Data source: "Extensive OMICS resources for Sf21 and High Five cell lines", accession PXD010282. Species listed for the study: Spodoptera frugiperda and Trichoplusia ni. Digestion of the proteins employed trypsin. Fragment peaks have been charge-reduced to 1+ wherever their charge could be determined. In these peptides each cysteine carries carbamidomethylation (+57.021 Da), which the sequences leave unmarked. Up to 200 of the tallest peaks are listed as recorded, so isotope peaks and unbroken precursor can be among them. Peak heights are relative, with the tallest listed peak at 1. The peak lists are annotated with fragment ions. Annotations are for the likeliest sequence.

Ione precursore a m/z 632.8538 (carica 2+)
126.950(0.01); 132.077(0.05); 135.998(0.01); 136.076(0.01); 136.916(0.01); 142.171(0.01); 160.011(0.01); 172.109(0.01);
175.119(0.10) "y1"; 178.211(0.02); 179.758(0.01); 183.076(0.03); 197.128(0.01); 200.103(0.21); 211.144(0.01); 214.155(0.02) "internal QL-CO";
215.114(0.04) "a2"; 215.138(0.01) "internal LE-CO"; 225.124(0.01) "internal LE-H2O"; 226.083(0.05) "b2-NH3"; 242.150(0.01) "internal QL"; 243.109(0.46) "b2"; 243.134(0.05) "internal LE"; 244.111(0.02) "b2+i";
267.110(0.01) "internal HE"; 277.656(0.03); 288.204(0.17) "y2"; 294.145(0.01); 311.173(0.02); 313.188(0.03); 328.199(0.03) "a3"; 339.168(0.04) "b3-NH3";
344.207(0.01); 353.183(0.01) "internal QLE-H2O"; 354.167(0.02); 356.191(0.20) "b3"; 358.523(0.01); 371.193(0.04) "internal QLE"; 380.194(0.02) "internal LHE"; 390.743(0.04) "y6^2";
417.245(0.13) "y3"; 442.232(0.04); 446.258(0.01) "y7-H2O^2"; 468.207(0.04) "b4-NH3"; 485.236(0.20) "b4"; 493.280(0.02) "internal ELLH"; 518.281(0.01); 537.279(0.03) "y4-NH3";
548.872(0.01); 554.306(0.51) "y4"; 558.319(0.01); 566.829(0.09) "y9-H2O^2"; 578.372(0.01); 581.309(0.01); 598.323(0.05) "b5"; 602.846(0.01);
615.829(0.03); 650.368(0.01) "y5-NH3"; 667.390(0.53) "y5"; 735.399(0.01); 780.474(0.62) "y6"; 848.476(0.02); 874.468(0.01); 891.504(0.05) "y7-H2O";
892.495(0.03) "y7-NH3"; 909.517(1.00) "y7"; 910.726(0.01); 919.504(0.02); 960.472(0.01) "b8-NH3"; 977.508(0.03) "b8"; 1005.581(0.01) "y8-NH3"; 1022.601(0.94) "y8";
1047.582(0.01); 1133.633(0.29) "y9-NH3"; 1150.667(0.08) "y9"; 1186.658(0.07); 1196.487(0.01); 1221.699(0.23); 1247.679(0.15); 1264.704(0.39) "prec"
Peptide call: [Carbamyl]-AQLELLHELR (more likely than not, 80%); or another sequence or form (less likely, 20%)
Precursor neutral mass: 1263.693 Da